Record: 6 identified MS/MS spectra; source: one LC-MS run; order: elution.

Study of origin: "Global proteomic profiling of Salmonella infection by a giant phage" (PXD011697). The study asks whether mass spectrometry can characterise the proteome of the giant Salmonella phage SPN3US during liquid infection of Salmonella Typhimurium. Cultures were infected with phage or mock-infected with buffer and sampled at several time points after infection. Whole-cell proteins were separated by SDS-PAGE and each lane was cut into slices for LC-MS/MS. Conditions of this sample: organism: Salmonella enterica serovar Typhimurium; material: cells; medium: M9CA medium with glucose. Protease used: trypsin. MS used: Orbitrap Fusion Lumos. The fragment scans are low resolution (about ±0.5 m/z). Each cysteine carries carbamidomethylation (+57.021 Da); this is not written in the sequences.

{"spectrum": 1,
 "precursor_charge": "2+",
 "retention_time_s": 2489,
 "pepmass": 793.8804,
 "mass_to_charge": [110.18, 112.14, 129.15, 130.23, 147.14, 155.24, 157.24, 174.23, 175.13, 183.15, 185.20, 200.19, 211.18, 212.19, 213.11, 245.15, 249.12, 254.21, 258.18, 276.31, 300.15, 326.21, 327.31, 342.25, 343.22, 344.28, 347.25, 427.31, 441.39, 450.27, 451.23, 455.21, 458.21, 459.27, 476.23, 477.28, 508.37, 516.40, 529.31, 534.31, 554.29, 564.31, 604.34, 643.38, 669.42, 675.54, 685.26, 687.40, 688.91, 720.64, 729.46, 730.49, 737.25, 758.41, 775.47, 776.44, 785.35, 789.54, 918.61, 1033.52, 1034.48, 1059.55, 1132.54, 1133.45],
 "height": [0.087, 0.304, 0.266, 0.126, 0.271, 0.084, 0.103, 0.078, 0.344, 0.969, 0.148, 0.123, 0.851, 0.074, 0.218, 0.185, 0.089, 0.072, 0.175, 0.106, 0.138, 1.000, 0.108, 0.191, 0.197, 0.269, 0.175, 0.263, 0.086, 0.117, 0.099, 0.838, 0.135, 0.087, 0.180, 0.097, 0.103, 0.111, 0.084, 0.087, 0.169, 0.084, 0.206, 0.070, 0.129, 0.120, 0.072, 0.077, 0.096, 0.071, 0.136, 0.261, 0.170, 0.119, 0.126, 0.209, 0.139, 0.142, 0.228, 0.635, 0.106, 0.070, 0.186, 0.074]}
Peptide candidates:
  (+26)-LADEVDENAKEAEK, 0.85
PTMs: an acetaldehyde adduct on the N-terminus; Matched intensity: 60%; Precursor neutral mass: 1585.746 Da
Peaks accounted for: y1 = 147.14; y2 = 276.31; y3 = 347.25; y4 = 476.23; y5 = 604.34; y6 = 675.54; y7 = 789.54; y8 = 918.61; y9 = 1033.52; y10 = 1132.54; y12^2 = 688.91; b2 = 211.18; b3 = 326.21; b4 = 455.21; b5 = 554.29; b6 = 669.42; y1-H2O = 129.15; y2-H2O = 258.18; y4-H2O = 458.21; a1 = 112.14; a2 = 183.15; a4 = 427.31; y9+i = 1034.48; y10+i = 1133.45

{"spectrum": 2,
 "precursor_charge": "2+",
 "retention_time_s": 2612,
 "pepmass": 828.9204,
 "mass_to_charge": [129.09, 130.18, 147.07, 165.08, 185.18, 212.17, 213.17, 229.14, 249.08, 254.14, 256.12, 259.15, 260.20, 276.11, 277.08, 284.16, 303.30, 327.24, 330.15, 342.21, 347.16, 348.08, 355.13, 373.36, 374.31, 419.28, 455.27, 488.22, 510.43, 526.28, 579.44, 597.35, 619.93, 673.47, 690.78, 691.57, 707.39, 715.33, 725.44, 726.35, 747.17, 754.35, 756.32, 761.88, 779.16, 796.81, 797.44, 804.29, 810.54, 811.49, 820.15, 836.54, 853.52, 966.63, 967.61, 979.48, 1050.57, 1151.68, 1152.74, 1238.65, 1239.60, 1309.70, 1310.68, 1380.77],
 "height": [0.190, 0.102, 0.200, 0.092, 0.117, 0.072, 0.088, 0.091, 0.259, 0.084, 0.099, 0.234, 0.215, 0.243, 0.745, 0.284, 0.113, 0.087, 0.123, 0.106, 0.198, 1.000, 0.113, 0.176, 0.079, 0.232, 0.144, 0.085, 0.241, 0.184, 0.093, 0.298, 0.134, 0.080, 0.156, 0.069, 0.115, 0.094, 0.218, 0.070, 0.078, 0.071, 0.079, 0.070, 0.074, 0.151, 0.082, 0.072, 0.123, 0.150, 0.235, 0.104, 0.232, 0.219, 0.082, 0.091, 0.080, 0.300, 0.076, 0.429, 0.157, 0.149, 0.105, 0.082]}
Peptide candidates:
  M(ox)Q(deam)AASGQLQQSHLLK, 0.99
PTMs: oxidation on M1 and deamidation on Q2; Matched intensity: 64%; Precursor neutral mass: 1655.826 Da
Peaks accounted for: y1 = 147.07; y2 = 260.20; y3 = 373.36; y4 = 510.43; y5 = 597.35; y6 = 725.44; y7 = 853.52; y8 = 966.63; y10 = 1151.68; y11 = 1238.65; y11^2 = 619.93; y12 = 1309.70; y13 = 1380.77; b2 = 277.08; b3 = 348.08; b4 = 419.28; b8 = 804.29; y1-H2O = 129.09; y5-H2O = 579.44; y6-H2O = 707.39; b2-H2O = 259.15; b3-H2O = 330.15; b5-H2O = 488.22; a2 = 249.08; parent-H2O^2 = 820.15; y6+i = 726.35; y8+i = 967.61; y10+i = 1152.74; y11+i = 1239.60; y12+i = 1310.68

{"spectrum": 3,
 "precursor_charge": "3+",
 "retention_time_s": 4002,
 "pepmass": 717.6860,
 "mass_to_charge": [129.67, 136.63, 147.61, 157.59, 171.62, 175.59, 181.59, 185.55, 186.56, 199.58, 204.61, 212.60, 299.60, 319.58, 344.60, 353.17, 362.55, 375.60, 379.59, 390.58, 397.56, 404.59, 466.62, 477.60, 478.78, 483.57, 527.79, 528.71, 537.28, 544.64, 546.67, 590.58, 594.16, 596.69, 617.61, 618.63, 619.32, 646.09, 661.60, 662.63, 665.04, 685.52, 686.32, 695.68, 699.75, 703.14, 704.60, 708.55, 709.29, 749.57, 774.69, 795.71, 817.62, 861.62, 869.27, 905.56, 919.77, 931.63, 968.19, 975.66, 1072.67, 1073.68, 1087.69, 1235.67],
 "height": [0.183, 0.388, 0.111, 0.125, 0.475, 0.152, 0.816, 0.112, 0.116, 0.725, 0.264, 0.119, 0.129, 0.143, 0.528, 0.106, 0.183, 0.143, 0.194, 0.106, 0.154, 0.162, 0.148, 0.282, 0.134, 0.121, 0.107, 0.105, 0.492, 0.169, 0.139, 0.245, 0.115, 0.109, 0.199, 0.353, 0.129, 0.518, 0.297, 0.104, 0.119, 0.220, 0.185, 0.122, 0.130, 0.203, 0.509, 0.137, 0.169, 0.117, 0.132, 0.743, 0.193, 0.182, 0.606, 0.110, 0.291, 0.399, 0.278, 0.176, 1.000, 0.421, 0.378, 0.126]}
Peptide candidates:
  ESPTFGQW(diox)VGVNLSAENKR, 0.85
PTMs: dioxidation on W8; Matched intensity: 34%; Precursor neutral mass: 2150.036 Da
Peaks accounted for: y4 = 546.67; y5 = 617.61; y6 = 704.60; y7 = 817.62; y8 = 931.63; y8^2 = 466.62; y9^3 = 344.60; y10 = 1087.69; y10^2 = 544.64; y11^2 = 594.16; y12^2 = 703.14; y14^2 = 795.71; y15^2 = 869.27; y16^2 = 919.77; y17^2 = 968.19; y17^3 = 646.09; b6 = 619.32

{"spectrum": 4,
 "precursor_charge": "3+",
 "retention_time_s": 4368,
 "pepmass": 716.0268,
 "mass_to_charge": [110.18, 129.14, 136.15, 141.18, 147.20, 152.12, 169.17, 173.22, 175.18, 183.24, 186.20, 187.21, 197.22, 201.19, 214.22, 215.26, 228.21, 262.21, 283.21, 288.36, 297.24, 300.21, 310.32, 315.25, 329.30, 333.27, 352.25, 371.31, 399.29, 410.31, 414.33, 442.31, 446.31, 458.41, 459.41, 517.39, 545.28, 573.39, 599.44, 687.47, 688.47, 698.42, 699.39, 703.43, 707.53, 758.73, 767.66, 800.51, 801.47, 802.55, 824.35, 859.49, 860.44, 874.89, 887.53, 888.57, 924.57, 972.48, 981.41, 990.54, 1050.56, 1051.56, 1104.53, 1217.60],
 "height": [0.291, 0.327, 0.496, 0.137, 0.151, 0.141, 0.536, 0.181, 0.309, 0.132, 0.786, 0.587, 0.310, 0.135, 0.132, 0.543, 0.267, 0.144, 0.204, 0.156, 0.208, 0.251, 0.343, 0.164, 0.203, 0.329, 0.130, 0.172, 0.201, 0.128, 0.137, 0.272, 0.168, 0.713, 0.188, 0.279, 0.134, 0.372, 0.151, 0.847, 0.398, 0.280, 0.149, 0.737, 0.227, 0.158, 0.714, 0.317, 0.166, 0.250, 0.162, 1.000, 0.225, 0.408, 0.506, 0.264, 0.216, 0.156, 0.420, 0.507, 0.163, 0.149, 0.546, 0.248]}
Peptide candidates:
  GQNVTIHGW(diox)AYSINDGLLR, 0.85
PTMs: dioxidation on W9; Matched intensity: 43%; Precursor neutral mass: 2145.059 Da
Peaks accounted for: y1 = 175.18; y2 = 288.36; y3^2 = 201.19; y4 = 458.41; y5 = 573.39; y6 = 687.47; y7 = 800.51; y8 = 887.53; y9 = 1050.56; y13^2 = 767.66; y14^2 = 824.35; y15^2 = 874.89; y17^2 = 981.41; b2 = 186.20; b3 = 300.21; b4 = 399.29; b3-NH3 = 283.21; immonium H = 110.18; immonium Y = 136.15; y4+i = 459.41; y6+i = 688.47; y7+i = 801.47; y8+i = 888.57

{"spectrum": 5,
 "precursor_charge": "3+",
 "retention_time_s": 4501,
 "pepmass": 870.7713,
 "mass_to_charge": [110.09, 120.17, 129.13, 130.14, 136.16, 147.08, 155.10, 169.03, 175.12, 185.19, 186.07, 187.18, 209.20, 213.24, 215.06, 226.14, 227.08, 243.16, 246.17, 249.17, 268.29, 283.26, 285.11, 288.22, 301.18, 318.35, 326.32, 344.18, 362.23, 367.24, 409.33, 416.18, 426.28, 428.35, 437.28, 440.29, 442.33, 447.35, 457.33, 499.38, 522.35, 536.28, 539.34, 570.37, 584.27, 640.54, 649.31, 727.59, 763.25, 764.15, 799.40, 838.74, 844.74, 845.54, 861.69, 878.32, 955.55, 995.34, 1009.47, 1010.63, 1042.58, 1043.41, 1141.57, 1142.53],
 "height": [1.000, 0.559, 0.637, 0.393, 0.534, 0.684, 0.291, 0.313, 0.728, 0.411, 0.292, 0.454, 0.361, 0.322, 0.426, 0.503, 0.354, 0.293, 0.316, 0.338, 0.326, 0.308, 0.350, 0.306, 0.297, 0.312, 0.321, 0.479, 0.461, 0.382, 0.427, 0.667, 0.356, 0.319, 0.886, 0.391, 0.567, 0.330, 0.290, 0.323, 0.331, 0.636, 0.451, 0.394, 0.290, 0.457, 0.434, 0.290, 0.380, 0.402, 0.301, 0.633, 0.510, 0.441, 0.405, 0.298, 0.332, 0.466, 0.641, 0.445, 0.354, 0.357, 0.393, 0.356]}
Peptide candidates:
  TM(ox)DTHLYFEGELIDAATNKPVVK at M+2, 0.90
PTMs: oxidation on M2; Matched intensity: 23%; Precursor neutral mass: 2609.292 Da (M+2 peak)
Peaks accounted for: y1 = 147.08; y2 = 246.17; y4 = 442.33; y5 = 570.37; y10 = 1042.58; b2 = 249.17; b7 = 878.32; b12^2 = 727.59; y1-H2O = 129.13; b5-H2O = 584.27; immonium H = 110.09; immonium F = 120.17; immonium Y = 136.16

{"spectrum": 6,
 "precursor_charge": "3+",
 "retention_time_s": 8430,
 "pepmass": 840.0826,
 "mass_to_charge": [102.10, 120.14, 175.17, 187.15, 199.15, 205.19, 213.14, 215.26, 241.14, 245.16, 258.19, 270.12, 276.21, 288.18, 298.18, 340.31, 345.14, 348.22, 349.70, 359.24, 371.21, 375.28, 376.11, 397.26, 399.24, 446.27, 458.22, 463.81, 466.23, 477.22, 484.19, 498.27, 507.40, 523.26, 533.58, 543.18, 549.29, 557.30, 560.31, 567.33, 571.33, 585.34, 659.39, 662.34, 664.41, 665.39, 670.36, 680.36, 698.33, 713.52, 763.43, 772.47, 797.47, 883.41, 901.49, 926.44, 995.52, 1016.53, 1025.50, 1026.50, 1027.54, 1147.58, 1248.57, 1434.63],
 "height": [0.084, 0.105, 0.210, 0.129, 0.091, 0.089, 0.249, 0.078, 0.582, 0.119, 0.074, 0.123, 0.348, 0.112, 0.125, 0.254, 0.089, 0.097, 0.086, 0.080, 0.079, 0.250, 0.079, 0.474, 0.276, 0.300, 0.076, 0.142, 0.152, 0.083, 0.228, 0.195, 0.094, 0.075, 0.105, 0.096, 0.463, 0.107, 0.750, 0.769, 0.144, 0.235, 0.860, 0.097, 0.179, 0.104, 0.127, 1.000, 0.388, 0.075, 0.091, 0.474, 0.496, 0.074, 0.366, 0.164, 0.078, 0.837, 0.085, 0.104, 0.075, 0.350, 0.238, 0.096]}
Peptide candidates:
  (+26)-VDVGSTLVESAGETMDEIVNAVTR, 0.90
PTMs: an acetaldehyde adduct on the N-terminus; Matched intensity: 78%; Precursor neutral mass: 2517.226 Da
Peaks accounted for: y1 = 175.17; y2 = 276.21; y3 = 375.28; y4 = 446.27; y5 = 560.31; y6 = 659.39; y7 = 772.47; y8 = 901.49; y9 = 1016.53; y10 = 1147.58; y11 = 1248.57; y13 = 1434.63; b2 = 241.14; b3 = 340.31; b4 = 397.26; b4^2 = 199.15; b5 = 484.19; b6 = 585.34; b7 = 698.33; b7^2 = 349.70; b8 = 797.47; b8^2 = 399.24; b9 = 926.44; b9^2 = 463.81; b10^2 = 507.40; b12^2 = 571.33; y2-H2O = 258.19; y8-H2O = 883.41; b5-H2O = 466.23; b6-H2O = 567.33; b10-H2O = 995.52; a2 = 213.14; a6 = 557.30; a7 = 670.36; b7-H2O or y12-H2O^2 = 680.36; y3+i = 376.11